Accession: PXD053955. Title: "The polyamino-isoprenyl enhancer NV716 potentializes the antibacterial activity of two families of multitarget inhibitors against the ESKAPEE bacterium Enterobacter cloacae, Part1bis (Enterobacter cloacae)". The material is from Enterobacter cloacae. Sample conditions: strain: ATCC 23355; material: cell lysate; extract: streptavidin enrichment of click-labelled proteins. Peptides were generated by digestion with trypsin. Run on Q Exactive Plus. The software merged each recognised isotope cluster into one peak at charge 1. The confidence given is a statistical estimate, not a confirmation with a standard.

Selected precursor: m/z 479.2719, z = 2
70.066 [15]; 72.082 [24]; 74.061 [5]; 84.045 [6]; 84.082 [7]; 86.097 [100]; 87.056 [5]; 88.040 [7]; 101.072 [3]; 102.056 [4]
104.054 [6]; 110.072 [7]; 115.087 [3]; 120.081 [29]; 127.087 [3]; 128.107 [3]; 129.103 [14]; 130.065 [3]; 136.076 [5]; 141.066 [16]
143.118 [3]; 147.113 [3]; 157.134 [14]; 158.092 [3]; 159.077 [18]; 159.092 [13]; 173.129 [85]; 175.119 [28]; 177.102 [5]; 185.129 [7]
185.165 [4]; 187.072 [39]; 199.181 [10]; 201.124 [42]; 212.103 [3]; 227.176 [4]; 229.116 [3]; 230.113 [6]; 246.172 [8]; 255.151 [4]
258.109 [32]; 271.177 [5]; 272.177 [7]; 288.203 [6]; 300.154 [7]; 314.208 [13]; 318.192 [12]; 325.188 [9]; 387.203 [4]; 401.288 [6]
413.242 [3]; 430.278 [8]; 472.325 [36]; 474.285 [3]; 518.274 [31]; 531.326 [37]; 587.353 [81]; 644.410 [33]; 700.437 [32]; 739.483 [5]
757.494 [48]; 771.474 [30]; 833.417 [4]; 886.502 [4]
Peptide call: ADALDALIR, probability 99%
Modified residues: none
Theoretical neutral mass: 956.5291 Da
Precursor error: +0.2 ppm
Explained intensity: 47%
Backbone bonds with an ion: 8 of 8
Order taken from the database: none
Peak annotations: 86.097 is L/I immonium, 88.040 is D immonium, 157.134 is int AL-CO, 158.092 is y_1-NH3, 159.077 is a_2, 175.119 is y_1, 185.129 is int AL, 187.072 is b_2, 199.181 is int LI-CO, 227.176 is int LI, 230.113 is a_3, 258.109 is b_3, 271.177 is y_2-NH3, 288.203 is y_2, 300.154 is int DAL, 401.288 is y_3, 413.242 is int LDAL, 472.325 is y_4, 587.353 is y_5, 700.437 is y_6, 771.474 is y_7, 886.502 is y_8